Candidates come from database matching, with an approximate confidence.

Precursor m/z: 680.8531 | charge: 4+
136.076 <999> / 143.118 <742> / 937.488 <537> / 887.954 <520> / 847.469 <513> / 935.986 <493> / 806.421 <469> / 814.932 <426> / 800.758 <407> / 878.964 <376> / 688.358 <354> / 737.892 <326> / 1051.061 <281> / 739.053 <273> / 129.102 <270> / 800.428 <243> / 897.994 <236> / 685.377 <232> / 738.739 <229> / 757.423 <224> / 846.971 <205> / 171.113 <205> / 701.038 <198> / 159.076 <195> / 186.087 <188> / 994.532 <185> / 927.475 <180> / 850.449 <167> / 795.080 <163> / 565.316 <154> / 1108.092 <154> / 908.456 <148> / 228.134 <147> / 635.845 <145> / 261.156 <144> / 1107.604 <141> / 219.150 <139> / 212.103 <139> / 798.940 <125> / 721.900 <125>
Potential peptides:
  TGYGQINIVYHVTEGNPYRVGNIR	90%
Theoretical neutral mass: 2719.3830 Da | Cleavages seen: 9 of 23 | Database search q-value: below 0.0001 | Neutral mass: 2719.383 Da
Ions assigned:
136.076  Imm-Y
159.076  b2
186.087  internal-GQ
212.103  internal-NP
228.134  internal-IN
688.358  y12++
701.038  y18+++
737.892  y13++
738.739  y19+++
800.428  y21+++
800.758  y21+++ 13C
806.421  y14++
887.954  y15++
937.488  y16++
1051.061  y18++
1107.604  y19++

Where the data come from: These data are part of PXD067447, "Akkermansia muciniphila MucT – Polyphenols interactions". Organism of origin: Akkermansia muciniphila ATCC BAA-835. Sample details: strain: MucT (ATCC BAA-835); material: cells; medium: basal medium; treatment: vehicle control; time: 21 h. Digest: trypsin. Data were collected with HCD fragmentation on Orbitrap Exploris 480.